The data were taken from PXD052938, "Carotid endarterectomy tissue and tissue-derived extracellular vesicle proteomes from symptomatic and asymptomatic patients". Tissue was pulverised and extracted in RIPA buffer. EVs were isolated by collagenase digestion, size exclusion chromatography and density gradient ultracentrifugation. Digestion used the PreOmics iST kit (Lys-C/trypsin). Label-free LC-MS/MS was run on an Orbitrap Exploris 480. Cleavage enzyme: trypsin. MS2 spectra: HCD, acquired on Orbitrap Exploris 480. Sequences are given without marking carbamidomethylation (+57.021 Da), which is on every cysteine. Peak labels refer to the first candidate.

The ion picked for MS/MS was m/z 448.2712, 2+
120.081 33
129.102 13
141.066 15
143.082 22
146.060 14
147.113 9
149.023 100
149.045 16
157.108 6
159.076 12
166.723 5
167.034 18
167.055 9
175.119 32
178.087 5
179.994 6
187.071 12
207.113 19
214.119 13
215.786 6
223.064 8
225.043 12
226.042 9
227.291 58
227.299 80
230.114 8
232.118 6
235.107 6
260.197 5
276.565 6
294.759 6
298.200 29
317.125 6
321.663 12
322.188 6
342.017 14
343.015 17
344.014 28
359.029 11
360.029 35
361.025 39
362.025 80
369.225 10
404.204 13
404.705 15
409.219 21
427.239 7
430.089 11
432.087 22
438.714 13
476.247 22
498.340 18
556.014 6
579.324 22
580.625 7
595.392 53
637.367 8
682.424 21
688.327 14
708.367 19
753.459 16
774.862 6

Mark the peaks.
175.119 = y1; 498.340 = y4; 595.392 = y5; 298.200 = y5++; 682.424 = y6; 753.459 = y7; 143.082 = b2; 214.119 = b3; 157.108 = y1-H2O

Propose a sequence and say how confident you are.
AAASPPLLR (prob. 99%)

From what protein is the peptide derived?
Synaptic vesicle membrane protein VAT-1 homolog (VAT1, Q99536), residues 41 to 49.

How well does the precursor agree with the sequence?
The deviation from the calculated m/z of 448.2716 is -1.0 ppm.

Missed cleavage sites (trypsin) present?
None were missed.

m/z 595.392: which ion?
m/z 595.392 corresponds to y5, i.e. the last 5 residues (PPLLR), charge 1+.